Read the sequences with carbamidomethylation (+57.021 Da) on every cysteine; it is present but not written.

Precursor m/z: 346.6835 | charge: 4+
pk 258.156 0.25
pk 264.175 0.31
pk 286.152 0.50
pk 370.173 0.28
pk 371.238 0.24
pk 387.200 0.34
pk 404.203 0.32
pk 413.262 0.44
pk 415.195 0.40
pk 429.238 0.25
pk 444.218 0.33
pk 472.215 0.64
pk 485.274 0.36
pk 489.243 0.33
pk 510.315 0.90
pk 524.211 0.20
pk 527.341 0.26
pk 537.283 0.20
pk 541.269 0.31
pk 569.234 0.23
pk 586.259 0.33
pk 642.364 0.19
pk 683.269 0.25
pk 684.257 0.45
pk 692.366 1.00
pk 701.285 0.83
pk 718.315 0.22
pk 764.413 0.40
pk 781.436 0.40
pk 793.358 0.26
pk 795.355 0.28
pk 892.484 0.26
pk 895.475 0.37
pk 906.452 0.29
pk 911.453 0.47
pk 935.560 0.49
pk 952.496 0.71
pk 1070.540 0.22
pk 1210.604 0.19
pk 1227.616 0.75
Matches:
#1 REEGNDRPVRR [99%]
PTMs: none
Chemical formula: C54H94N24O19
Precursor mass error: -5.6 ppm
Precursor neutral mass: 1382.705 Da
Stretches of unproven order: P8-R11
Marked peaks: y4 (527.341); y4(2+) (264.175); y8(2+) (485.274); y10 +EE (1227.616); b2 +RE (286.152); b3 +E (415.195); b4 +G (472.215); b5 +N (586.259); b6 +D (701.285); y3-NH3 (413.262); y4-NH3 (510.315); y6-NH3 (781.436); y10-NH3 (1210.604); b5-NH3 (569.234); b6-H2O (683.269); b6-NH3 (684.257); a2 (258.156); a3 (387.200); a4 (444.218); prec(2+) (692.366)

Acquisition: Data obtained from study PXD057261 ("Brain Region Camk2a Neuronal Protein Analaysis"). The material is from Mus musculus. The sample: extract: BONCAT-labelled protein enrichment (DBCO beads). The digest was prepared with trypsin. Analysis was carried out on timsTOF Pro.